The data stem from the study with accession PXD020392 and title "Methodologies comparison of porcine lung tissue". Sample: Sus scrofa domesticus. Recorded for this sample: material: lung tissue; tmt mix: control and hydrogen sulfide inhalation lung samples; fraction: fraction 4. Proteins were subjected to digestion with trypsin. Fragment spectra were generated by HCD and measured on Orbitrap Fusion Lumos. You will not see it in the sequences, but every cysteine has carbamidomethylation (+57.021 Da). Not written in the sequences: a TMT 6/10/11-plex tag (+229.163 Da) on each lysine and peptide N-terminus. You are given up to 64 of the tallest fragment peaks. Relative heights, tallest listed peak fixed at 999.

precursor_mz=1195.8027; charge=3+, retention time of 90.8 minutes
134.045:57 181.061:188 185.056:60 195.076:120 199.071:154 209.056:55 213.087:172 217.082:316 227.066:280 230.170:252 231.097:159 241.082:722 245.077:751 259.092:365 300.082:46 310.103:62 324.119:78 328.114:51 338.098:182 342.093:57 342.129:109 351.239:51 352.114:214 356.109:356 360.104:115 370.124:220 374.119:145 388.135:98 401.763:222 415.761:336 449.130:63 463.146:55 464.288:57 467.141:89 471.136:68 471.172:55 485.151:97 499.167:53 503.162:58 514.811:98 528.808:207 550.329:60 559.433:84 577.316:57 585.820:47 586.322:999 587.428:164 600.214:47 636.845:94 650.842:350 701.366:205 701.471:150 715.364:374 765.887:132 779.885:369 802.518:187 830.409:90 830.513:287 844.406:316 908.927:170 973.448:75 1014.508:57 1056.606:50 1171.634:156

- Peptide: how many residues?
  Its length is 25 residues.

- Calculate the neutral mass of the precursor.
  From (m/z − 1.00728) × 3 we get 3584.386 Da.

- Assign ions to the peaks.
  134.045 → y1
587.428 → b1
701.471 → b2
351.239 → b2++
830.513 → b3
415.761 → b3++
464.288 → b4++
1056.606 → b5
528.808 → b5++
1171.634 → b6
586.322 → b6++
650.842 → b7++
715.364 → b8++
779.885 → b9++
844.406 → b10++
908.927 → b11++
973.448 → b12++
245.077 → y2-H2O
360.104 → y3-H2O
577.316 → b6-H2O++
559.433 → a1
802.518 → a3
231.097 → internal EE-CO
241.082 → internal EE-H2O
259.092 → internal EE
324.119 → internal PED-H2O
342.129 → internal PED
356.109 → internal EDE-H2O
370.124 → internal EEE-H2O
374.119 → internal EDE
388.135 → internal EEE
471.172 → internal EPED
503.162 → internal EDEE
600.214 → internal PEDEE
230.170 → intact tag

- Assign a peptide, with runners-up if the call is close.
  KNEPEDEEEEEEEEEDEDEEEEDED (0.99)

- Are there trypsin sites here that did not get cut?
  Missed cleavage count: 1; located after K1.

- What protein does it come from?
  High mobility group protein B2 (HMGB2, P17741), residues 184 to 208 (other genes whose proteins hold it: 1).

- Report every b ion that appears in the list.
  b1, b2, b3, b4, b5, b6, b7, b8, b9, b10, b11 and b12.

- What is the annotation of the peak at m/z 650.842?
  At m/z 650.842 the ion is b7++, which denotes the first 7 residues (KNEPEDE), charge 2+.